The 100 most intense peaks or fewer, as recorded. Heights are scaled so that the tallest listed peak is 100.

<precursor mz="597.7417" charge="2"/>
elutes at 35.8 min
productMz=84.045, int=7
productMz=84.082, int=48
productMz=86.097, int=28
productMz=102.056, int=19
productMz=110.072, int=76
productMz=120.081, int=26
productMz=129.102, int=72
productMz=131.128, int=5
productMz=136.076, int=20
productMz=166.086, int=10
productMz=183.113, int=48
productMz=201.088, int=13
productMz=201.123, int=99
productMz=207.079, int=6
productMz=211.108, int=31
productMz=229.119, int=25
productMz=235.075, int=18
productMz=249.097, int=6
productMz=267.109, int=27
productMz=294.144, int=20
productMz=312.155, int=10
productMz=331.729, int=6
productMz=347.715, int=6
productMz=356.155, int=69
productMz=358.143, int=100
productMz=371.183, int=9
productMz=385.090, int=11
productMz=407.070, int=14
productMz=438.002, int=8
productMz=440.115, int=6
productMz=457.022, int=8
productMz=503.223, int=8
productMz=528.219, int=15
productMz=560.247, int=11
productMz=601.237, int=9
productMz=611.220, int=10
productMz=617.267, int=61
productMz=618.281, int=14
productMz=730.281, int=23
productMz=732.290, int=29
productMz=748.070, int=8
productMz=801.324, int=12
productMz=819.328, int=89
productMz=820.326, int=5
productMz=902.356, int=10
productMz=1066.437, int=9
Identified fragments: y3 +HEA at 356.155, y4 +F at 503.223, y5 +G at 560.247, y6 +G at 617.267, y7 +D at 732.290, y8 +S at 819.328, b2 +EV at 229.119, y2-H2O at 201.088, y8-H2O at 801.324, b2-H2O at 211.108, b3-CH4SO at 312.155, b3-H2O at 358.143, a1 at 102.056, a2 at 201.123, int. M(ox)S-CO at 207.079, int. M(ox)S at 235.075, int. HE-H2O at 249.097, int. HE at 267.109, E-H2O immonium at 84.045, H immonium at 110.072, F immonium at 120.081, y8 isotope at 820.326
Best match: EVM(ox)SDGGFHEA
Est. probability: 0.99
Modifications: oxidation on M3 | Chemical formula: C49H71N13O20S | Error: +2.5 ppm | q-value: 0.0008 | Source protein: Importin subunit alpha-5 (KPNA1, P52294) | Position in protein: 60-70 | Organism: Homo sapiens | Order not fixed by the main ion series: E1-V2, H9-A11

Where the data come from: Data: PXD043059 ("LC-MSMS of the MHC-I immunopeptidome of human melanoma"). The biological material was derived from Homo sapiens. Experimental condition: extract: MHC class I immunoprecipitated peptides. The peptides went into the measurement without being digested by a protease. Data were collected on orbitrap.